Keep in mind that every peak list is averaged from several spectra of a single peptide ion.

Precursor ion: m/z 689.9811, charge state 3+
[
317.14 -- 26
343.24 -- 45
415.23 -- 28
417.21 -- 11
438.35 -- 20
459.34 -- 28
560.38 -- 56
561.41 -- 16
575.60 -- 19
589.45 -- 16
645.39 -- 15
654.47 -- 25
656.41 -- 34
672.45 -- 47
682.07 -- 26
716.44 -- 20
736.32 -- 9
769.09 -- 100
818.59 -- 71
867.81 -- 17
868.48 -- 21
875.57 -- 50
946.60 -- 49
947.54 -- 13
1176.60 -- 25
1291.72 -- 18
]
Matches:
1. EGM[+15.9949]VVSSADDDAWETVGRK | very strong, 99%
Modifications: oxidation on M3
Chemical formula: C85H134N24O34S
Calculated mass: 2066.9215 Da
Explained intensity: 79%
Bond coverage: 10 of 18
Stretches of unproven order: E1-M3, W13-E14, V16-K19
Ion assignments: [(317.14, "b3-NH3"), (343.24, "y3-NH3"), (415.23, "b4-H2O"), (459.34, "y4"), (560.38, "y5"), (561.41, "y5 13C"), (672.45, "y6-NH3"), (682.07, "y12++"), (716.44, "y13-H2O++"), (769.09, "y14++"), (818.59, "y15++"), (867.81, "y16++"), (875.57, "y7"), (946.60, "y8"), (947.54, "y8 13C"), (1176.60, "y10"), (1291.72, "y11")]

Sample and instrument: The sample derives from Zea mays. The experiment used HCD for fragmentation. Fragment masses are of low resolution, good to about 0.5 m/z.